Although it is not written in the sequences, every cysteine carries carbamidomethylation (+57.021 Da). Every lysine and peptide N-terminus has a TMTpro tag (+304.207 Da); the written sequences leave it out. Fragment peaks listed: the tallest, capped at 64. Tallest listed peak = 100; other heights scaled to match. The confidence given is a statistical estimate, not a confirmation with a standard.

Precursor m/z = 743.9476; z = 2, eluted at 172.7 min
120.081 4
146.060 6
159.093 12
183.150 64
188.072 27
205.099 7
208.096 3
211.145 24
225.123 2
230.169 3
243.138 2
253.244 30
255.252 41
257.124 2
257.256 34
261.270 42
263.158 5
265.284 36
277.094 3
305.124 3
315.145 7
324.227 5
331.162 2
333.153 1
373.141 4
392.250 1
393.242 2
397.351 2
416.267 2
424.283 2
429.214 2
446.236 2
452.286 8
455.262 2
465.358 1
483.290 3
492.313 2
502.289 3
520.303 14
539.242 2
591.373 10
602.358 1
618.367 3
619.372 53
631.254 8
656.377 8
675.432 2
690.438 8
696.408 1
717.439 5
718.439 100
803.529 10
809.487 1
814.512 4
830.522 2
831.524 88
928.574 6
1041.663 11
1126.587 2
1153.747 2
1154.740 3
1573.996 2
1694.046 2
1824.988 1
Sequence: SQVVIPILQW [near certain]
Modifications: only the fixed ones | Formula: C65[13C]7H116N14[15N]2O17 | Theoretical neutral mass: 1485.8880 Da | Bonds covered: 9 of 9 | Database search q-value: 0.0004 | Neutral mass: 1485.881 Da | Specificity: one end was not made by the enzyme
Fragment assignments:
- 718.439: b4
- 831.524: b5
- 183.150: internal-IP-CO
- 619.372: b3
- 211.145: internal-IP
- 520.303: b2
- 159.093: imm(W)
- 1041.663: b7
- 803.529: a5
- 591.373: a3
- 452.286: internal-PILQ
- 656.377: y5
- 205.099: y1
- 315.145: y2-H2O
- 928.574: b6
- 324.227: internal-IPI
- 814.512: b5-NH3
- 1154.740: b8
- 502.289: b2-H2O
- 446.236: y3
- 429.214: y3-NH3
- 492.313: a2
- 392.250: b1
- 333.153: y2

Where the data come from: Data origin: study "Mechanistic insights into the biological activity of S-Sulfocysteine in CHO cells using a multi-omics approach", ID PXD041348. The sample derives from Cricetulus griseus. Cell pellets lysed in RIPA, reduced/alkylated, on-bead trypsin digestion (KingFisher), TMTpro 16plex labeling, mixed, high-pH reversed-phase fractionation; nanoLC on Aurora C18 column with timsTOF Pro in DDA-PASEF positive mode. Sample conditions: run type: fraction series; strain: CHO-K1 GS; material: cells; extract: tryptic peptides, high pH reversed-phase fraction; fraction: fraction 4. Proteins were cut into peptides with trypsin. The measurements were made on timsTOF Pro.